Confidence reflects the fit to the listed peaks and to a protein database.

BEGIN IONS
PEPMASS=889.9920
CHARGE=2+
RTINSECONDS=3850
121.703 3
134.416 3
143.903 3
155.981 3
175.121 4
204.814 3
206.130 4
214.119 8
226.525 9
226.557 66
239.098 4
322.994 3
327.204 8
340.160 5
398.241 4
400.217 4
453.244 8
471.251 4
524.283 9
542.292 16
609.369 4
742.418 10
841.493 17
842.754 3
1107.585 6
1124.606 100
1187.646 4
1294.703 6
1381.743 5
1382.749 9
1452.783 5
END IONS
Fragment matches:
| m/z | ion |
|---|---|
| 175.12 | y1 |
| 742.42 | y7 |
| 841.49 | y8 |
| 1124.61 | y11 |
| 1294.70 | y13 |
| 1381.74 | y14 |
| 1452.78 | y15 |
| 214.12 | b3 |
| 327.20 | b4 |
| 398.24 | b5 |
| 542.29 | b7 |
| 1107.59 | y11-NH3 |
| 524.28 | b7-H2O |
Candidate: AAALASGIPADVPVSAVNR
Match confidence: 99%
Elemental formula: C77H131N23O25; Share of listed intensity explained: 58%; Protein: 3-ketoacyl-CoA thiolase (FOMPIDRAFT_1028059, S8EJ84); Residues: 83-101

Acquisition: The sample is from Fomitopsis pinicola. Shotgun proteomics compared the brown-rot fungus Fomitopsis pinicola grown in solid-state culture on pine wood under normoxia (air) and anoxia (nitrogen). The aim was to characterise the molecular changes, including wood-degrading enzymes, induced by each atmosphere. Digest: trypsin. Spectrometer: Orbitrap Exploris 480.